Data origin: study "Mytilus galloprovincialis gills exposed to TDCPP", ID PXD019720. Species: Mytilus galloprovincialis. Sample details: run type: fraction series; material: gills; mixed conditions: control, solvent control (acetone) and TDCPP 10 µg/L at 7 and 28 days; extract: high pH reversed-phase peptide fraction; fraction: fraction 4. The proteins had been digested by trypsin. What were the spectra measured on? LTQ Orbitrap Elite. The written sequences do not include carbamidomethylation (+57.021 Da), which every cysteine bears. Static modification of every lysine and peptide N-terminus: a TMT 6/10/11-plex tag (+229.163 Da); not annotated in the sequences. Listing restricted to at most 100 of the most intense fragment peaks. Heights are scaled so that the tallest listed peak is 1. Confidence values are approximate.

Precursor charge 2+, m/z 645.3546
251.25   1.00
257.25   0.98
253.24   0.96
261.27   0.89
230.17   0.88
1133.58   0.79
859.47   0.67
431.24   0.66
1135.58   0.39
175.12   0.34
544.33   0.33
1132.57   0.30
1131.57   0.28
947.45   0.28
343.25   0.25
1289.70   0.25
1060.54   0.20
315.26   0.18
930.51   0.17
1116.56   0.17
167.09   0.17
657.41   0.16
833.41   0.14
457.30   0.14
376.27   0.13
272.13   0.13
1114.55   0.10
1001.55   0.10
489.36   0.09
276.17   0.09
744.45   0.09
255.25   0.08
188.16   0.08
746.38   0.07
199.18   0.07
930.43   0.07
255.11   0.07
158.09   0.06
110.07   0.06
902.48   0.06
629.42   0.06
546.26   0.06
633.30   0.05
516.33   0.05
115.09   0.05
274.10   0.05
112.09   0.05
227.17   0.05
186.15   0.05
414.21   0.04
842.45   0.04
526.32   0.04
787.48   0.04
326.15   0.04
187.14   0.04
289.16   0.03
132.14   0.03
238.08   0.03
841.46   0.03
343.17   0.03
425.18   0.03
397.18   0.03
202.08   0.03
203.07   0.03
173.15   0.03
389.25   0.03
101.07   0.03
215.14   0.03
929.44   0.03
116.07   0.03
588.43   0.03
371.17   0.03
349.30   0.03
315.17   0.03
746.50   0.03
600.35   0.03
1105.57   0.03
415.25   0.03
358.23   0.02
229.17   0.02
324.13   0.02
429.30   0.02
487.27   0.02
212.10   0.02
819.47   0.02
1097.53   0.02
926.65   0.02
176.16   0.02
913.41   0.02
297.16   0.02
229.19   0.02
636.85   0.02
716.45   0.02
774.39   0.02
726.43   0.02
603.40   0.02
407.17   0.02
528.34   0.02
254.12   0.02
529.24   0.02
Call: LNSLSDAANR
Assignment confidence: almost certain
Monoisotopic mass: 1288.6938 Da; Precursor error: +0.6 ppm; Backbone bonds with an ion: 9 of 9; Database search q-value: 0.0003; Taxon: Mytilus galloprovincialis; Precursor neutral mass: 1288.695 Da; Stretches of unproven order: none
Ions assigned: 112.09 imm R-NH3; 158.09 y1-NH3; 175.12 y1; 230.17 intact tag; 272.13 y2-NH3; 274.10 internal SDA; 289.16 y2; 297.16 internal NSL-H2O; 315.17 internal NSL; 315.26 a1; 343.17 y3-NH3; 343.25 b1; 414.21 y4-NH3; 429.30 a2; 431.24 y4; 457.30 b2; 516.33 a3; 526.32 b3-H2O; 529.24 y5-NH3; 544.33 b3; 546.26 y5; 629.42 a4; 633.30 y6; 636.85 p-NH3++; 657.41 b4; 716.45 a5; 726.43 b5-H2O; 744.45 b5; 746.38 y7; 833.41 y8; 841.46 b6-H2O; 842.45 b6-NH3; 859.47 b6; 929.44 y9-H2O; 930.43 y9-NH3; 930.51 b7; 947.45 y9; 1001.55 b8; 1289.70 p